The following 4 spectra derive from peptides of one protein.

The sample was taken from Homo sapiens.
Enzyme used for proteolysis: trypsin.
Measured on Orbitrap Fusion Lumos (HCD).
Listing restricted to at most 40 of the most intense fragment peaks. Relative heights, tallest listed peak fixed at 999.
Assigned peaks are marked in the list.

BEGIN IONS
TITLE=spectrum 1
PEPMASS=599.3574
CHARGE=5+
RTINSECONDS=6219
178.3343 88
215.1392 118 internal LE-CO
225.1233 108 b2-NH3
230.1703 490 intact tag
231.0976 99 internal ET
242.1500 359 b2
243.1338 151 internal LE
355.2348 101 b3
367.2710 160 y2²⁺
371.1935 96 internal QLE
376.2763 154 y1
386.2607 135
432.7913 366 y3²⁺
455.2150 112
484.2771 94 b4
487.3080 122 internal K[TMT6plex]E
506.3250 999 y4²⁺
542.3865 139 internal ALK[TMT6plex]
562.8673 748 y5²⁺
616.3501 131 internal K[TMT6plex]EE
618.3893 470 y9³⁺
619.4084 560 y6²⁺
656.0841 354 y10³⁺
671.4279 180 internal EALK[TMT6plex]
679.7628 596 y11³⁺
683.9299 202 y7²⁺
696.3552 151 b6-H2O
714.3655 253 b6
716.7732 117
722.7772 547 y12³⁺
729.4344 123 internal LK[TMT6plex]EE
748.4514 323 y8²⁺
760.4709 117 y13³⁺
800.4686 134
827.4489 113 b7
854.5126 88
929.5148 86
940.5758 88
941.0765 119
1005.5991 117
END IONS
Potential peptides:
  LQLETEIEALK[TMT6plex]EELLFMK[TMT6plex]K[TMT6plex] (0.99)

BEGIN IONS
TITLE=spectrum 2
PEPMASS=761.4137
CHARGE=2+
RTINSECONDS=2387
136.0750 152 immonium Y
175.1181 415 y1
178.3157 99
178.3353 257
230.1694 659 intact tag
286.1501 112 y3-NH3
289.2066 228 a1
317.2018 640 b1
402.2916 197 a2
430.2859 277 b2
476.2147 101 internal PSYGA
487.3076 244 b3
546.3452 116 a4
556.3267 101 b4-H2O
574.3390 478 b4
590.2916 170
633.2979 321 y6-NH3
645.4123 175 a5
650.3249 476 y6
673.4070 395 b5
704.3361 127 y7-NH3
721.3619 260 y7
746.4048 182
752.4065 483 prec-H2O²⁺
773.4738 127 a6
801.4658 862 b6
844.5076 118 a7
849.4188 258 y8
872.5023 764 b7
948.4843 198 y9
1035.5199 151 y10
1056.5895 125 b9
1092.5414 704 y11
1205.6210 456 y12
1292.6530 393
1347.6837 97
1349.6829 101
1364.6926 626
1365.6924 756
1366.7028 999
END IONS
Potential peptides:
  [TMT6plex]-SLGSVQAPSYGAR (0.99)

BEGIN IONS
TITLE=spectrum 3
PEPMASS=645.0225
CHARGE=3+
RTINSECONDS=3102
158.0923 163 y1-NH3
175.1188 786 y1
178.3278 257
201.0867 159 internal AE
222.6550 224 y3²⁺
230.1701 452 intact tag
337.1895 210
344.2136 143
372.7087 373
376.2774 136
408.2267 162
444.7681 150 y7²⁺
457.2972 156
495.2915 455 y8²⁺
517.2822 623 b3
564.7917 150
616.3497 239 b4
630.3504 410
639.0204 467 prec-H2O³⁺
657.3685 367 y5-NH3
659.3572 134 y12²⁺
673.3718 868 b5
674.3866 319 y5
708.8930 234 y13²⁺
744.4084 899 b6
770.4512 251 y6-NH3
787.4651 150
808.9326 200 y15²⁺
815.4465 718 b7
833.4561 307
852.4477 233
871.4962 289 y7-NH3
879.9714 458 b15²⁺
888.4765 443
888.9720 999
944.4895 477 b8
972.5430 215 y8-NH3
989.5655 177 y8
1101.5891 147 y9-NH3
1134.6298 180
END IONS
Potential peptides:
  [TMT6plex]-SAEVGAAETTLTELRR (0.99)

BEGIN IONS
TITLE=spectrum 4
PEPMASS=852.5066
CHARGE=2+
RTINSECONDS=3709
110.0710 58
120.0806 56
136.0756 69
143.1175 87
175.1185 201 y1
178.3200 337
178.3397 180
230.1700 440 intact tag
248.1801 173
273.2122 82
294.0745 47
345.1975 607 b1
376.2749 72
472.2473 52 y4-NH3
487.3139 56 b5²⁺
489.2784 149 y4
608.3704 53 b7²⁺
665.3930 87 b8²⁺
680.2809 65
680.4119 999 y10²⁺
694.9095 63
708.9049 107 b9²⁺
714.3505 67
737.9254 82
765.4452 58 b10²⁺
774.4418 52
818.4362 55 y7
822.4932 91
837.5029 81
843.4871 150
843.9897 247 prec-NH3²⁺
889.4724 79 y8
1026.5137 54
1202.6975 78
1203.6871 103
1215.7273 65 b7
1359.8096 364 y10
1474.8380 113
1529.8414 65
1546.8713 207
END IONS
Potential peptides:
  [TMT6plex]-N[Deamidated]LK[TMT6plex]ASLENSLR (0.99)

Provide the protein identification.
Keratin, type I cytoskeletal 18 (KRT18, P05783).

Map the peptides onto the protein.
SLGSVQAPSYGAR (15-27), LQLETEIEALKEELLFMKK (197-215), SAEVGAAETTLTELRR (286-301), NLKASLENSLR (315-325).

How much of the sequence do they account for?
Sequence coverage is 14% (59 of 430 residues).